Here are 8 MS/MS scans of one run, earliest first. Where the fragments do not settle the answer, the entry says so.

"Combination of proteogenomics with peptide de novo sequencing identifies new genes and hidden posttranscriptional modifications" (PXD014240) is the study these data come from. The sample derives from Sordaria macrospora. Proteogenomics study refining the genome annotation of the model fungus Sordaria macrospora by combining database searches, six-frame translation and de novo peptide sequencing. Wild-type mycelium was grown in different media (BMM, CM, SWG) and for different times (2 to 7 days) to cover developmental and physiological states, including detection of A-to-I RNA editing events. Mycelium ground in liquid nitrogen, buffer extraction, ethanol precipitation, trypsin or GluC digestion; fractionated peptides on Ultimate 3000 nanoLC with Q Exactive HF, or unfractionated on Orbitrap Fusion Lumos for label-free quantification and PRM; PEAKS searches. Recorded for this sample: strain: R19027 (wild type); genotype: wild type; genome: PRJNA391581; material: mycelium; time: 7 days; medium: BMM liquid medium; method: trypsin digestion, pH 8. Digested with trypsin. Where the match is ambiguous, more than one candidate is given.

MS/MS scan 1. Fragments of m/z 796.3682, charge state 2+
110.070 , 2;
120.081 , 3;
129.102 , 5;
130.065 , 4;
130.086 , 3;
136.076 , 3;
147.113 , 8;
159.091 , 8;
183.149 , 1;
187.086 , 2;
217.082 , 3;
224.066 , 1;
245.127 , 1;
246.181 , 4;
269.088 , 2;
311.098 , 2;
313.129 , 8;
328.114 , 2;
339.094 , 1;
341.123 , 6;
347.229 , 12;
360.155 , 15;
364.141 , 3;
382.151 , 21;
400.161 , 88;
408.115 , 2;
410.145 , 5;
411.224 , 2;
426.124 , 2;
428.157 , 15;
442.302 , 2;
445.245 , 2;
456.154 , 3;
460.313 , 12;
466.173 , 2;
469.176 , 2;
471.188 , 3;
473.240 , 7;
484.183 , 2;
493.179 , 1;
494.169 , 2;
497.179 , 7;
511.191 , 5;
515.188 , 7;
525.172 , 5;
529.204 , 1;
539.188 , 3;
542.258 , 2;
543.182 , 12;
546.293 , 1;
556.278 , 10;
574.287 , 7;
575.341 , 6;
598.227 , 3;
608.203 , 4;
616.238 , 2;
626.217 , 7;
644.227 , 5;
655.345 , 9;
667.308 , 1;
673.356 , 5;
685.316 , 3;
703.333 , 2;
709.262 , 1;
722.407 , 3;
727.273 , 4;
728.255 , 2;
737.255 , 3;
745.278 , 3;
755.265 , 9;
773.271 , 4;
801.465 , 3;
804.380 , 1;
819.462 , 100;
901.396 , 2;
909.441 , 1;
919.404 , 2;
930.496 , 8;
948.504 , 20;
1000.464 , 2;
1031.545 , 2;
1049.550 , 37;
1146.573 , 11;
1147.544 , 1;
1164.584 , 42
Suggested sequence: SD(-18.01)GWDTEPFDLTVK - favoured, 75% / S(-18.01)DGWDTEPFDLTVK - outside chance, 15%
The site of the modification is ambiguous.
Protein's organism: Sordaria macrospora | Precursor neutral mass: 1590.722 Da
Explained peaks for the leading candidate:
- y_7, 819.462
- a_4, 400.161
- y_10, 1164.584
- y_9, 1049.550
- y_8, 948.504
- b_4, 428.157
- internal-PFD, 360.155
- y_3, 347.229
- b_5, 543.182
- y_4, 460.313
- y_10-H2O, 1146.573
- b_7-H2O, 755.265
- y_1, 147.113
- y_8-H2O, 930.496
- immonium W, 159.091
- internal-PFDLT, 574.287
- b_6-H2O, 626.217
- internal-PFDL, 473.240
- a_5, 515.188
- internal-D(-18.01)GW, 341.123
- y_5, 575.341
- b_6, 644.227
- b_5-H2O, 525.172
- y_1-H2O, 129.102
- b_4-H2O, 410.145
- internal-PFDLTV, 673.356
- b_7, 773.271
- y_2, 246.181
- immonium F, 120.081
- y_1-NH3, 130.086
- internal-D(-18.01)GWD, 456.154
- y_6, 722.407
- a_7, 745.278
- internal-DT, 217.082
- a_6, 616.238
- y_9-H2O, 1031.545
- y_4-H2O, 442.302
- internal-PF, 245.127
- y_10-NH3, 1147.544
- b_3-H2O, 224.066

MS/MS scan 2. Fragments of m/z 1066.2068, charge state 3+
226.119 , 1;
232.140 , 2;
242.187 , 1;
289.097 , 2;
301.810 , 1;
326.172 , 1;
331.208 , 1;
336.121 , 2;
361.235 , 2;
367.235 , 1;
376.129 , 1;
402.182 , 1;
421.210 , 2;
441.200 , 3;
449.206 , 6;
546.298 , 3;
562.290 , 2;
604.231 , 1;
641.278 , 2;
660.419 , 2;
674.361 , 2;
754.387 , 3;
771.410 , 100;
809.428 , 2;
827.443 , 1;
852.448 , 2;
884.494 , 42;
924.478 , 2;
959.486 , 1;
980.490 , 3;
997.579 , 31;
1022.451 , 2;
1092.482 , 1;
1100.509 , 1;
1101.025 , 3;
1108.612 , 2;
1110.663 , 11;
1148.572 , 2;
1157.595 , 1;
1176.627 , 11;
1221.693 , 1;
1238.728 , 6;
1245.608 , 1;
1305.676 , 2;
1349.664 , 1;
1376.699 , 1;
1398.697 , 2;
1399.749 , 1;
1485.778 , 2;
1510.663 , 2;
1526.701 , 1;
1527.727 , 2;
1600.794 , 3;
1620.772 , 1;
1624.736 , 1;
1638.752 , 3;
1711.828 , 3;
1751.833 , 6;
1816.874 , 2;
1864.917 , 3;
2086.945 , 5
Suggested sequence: AIC(+47.98)ILKHPLASTNDADSC(+57.02)QLIIPQSQVGR - probable, 85%
Matched intensity: 77% | Protein's organism: Sordaria macrospora | Precursor neutral mass: 3195.599 Da
Explained peaks:
- y_7, 771.410
- y_8, 884.494
- y_9, 997.579
- y_10, 1110.663
- b_4, 449.206
- y_11, 1238.728
- b_19, 2086.945
- y_7-NH3, 754.387
- y_14, 1600.794
- b_16, 1711.828
- y_5, 546.298
- b_10, 1108.612
- b_7-H2O, 809.428
- y_6, 674.361
- a_4, 421.210
- y_13, 1485.778
- internal-C(+57.02)Q, 289.097
- b_3, 336.121
- y_2, 232.140
- b_5, 562.290
- internal-C(+57.02)QL, 402.182
- y_11-NH3, 1221.693
- b_7, 827.443
- internal-SC(+57.02)Q, 376.129
- y_3, 331.208
- b_20^2+, 1100.509
- internal-LK, 242.187
- internal-PQ, 226.119
- y_23-NH3^2+, 1245.608

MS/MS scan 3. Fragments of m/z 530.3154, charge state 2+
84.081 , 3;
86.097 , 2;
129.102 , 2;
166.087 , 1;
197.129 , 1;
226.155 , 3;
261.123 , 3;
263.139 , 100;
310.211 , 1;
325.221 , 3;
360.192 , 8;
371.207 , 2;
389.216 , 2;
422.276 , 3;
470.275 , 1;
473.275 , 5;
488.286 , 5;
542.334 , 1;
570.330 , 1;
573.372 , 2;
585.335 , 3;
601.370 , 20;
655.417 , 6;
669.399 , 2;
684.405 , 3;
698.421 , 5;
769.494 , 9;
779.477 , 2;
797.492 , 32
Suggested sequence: KPYVLPVPF - secure, 99%
Matched intensity: 91% | Protein's organism: Sordaria macrospora | Precursor neutral mass: 1058.616 Da | Termini: one end was not made by the enzyme
Explained peaks:
- y_2, 263.139
- b_7, 797.492
- b_5, 601.370
- a_7, 769.494
- internal-PYV, 360.192
- b_6, 698.421
- b_4, 488.286
- internal-PYVL, 473.275
- internal-PY, 261.123
- b_2, 226.155
- immonium K-NH3, 84.081
- b_3, 389.216
- b_7-H2O, 779.477
- b_3-H2O, 371.207
- immonium L/I, 86.097
- a_5, 573.372
- internal-PYVLPV, 669.399
- b_4-H2O, 470.275
- internal-PV, 197.129
- internal-VLP, 310.211
- y_1, 166.087
- internal-PYVLP, 570.330

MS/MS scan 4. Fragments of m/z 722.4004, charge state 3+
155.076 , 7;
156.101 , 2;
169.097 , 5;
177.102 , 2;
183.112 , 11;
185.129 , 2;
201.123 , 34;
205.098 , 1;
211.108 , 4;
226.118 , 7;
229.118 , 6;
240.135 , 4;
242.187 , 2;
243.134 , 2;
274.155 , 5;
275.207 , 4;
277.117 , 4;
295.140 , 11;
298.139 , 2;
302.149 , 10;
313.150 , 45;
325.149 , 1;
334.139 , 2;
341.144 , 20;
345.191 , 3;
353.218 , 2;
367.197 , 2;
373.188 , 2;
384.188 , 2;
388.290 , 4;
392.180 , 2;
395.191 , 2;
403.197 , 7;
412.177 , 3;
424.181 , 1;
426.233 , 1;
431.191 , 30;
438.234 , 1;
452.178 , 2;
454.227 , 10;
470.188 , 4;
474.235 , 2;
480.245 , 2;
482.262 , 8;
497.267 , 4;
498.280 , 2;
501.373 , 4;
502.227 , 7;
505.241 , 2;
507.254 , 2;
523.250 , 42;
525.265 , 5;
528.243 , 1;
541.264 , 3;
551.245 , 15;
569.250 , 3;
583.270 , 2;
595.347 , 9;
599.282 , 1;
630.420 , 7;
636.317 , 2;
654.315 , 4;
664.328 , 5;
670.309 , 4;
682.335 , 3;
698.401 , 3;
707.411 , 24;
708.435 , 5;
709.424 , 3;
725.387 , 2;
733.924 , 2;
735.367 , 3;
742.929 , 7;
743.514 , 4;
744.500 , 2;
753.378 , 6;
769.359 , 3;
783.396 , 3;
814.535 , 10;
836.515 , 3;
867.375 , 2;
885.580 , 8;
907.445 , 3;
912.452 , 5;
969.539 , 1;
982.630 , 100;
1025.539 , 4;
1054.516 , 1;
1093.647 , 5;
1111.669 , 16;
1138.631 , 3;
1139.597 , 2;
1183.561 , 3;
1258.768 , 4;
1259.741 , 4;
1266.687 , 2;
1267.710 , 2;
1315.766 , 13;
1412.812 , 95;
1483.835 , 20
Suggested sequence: no peptide assigned
Precursor neutral mass: 2164.179 Da

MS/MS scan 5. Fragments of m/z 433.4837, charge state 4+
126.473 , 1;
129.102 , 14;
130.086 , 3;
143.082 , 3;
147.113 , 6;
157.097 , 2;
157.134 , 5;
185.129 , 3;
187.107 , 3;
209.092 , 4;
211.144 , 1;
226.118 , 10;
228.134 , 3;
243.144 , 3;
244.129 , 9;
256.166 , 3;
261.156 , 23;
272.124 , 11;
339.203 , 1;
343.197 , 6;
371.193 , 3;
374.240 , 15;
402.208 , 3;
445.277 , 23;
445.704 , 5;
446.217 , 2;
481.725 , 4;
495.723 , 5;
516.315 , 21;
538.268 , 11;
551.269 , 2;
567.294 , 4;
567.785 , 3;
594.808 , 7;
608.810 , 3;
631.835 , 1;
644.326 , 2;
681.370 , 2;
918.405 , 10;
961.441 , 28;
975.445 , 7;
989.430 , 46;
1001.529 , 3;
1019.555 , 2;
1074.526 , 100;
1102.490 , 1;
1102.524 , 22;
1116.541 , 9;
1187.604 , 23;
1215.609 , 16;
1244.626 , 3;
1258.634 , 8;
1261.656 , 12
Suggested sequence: unassigned
Precursor neutral mass: 1729.906 Da

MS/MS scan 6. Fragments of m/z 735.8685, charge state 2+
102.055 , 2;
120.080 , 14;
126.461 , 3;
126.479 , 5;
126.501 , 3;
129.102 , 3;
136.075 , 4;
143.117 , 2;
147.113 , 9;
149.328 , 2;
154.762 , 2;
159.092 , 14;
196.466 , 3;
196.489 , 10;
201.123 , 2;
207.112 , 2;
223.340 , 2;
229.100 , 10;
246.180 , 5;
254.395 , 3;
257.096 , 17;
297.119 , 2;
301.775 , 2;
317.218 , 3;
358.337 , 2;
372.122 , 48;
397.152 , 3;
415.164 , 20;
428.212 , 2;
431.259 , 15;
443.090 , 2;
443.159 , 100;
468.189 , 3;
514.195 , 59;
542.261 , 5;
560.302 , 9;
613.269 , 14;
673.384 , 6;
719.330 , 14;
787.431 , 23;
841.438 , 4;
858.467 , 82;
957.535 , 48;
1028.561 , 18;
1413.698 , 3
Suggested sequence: C(+39.99)LDAAVANLENAVK - favoured, 75%
Precursor neutral mass: 1469.722 Da
Explained peaks:
- b_4, 443.159
- y_8, 858.467
- b_5, 514.195
- y_9, 957.535
- b_3, 372.122
- y_7, 787.431
- a_4, 415.164
- y_10, 1028.561
- b_2, 257.096
- y_4, 431.259
- b_6, 613.269
- a_2, 229.100
- y_1, 147.113
- y_5, 560.302
- y_6, 673.384
- y_2, 246.180
- y_8-NH3, 841.438
- y_3, 317.218
- y_1-H2O, 129.102
- internal-ANLE, 428.212
- immonium E, 102.055

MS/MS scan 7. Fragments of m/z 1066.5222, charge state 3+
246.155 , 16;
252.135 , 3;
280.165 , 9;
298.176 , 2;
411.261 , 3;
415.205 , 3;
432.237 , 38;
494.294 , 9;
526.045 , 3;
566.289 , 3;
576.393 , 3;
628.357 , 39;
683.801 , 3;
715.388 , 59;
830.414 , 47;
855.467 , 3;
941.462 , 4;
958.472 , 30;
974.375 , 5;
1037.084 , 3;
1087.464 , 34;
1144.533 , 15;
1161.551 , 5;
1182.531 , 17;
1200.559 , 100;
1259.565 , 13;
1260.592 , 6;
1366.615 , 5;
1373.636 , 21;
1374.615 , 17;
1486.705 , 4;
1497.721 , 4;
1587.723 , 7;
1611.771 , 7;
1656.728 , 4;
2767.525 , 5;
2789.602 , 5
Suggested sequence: EASEAFSHDLLPSLLTLNDWQN(+0.98)SPVWAR - secure, 99%
Matched intensity: 84% | Protein's organism: Sordaria macrospora | Precursor neutral mass: 3196.545 Da
Explained peaks:
- b_11, 1200.559
- y_6, 715.388
- y_7, 830.414
- y_5, 628.357
- y_3, 432.237
- b_10, 1087.464
- y_8, 958.472
- y_11, 1373.636
- b_11-H2O, 1182.531
- y_2, 246.155
- y_9, 1144.533
- y_10, 1259.565
- internal-LPS-H2O, 280.165
- b_9, 974.375
- b_13-H2O, 1366.615
- y_8-NH3, 941.462
- y_12, 1486.705
- b_14, 1497.721
- y_3-NH3, 415.205
- internal-LLPS, 411.261
- internal-LPS, 298.176

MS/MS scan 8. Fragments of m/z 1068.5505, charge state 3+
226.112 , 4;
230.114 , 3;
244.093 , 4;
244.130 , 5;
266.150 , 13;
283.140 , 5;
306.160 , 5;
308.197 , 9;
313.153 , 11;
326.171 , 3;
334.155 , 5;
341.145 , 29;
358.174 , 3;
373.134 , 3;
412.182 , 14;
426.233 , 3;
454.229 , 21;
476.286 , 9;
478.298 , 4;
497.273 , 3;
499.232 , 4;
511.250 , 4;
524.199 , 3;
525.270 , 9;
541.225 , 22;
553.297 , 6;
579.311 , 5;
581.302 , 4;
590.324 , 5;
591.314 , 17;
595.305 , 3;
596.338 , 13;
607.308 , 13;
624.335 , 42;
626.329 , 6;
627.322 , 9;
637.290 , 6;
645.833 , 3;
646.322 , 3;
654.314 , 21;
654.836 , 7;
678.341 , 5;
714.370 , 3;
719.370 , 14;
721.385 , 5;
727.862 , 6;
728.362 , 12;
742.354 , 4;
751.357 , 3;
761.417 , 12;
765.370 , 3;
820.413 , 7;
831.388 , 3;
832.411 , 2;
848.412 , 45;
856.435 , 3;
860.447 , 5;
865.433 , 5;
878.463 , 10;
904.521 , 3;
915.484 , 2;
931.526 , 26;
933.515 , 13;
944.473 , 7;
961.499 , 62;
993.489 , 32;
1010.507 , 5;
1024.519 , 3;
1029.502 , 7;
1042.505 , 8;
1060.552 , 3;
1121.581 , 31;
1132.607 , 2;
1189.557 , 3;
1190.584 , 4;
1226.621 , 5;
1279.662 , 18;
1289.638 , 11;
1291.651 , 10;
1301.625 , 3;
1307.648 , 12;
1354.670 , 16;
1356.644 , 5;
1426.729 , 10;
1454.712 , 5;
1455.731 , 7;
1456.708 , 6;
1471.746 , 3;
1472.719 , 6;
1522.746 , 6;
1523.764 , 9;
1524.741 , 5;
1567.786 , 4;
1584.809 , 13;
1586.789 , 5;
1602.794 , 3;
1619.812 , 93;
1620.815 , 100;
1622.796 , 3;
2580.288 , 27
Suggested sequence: VAPDQLPPLPANEELPPAPIDSSIDKWFF - probable, 90%
Matched intensity: 51% | Protein's organism: Sordaria macrospora | Precursor neutral mass: 3202.630 Da | Termini: one end was not made by the enzyme
Explained peaks:
- y_14 13C, 1620.815
- y_14, 1619.812
- b_6, 624.335
- internal-PDQ, 341.145
- y_23, 2580.288
- b_9, 931.526
- internal-PANEE, 541.225
- internal-PDQL, 454.229
- internal-PPAPID, 591.314
- y_11, 1354.670
- internal-APDQ, 412.182
- internal-PPA, 266.150
- a_6, 596.338
- b_6-NH3, 607.308
- b_15, 1584.809
- y_2, 313.153
- internal-LPP, 308.197
- internal-PPLPA, 476.286
- y_4, 627.322
- y_8, 1029.502
- y_13, 1522.746
- internal-PAN, 283.140
- b_14-NH3, 1454.712
- internal-PPLPAN, 590.324
- b_7, 721.385
- y_5, 742.354
- b_15-NH3, 1567.786
- y_3, 499.232
- b_5, 511.250
- internal-PID, 326.171
- y_14-NH3, 1602.794
- b_14, 1471.746
- internal-NEE, 373.134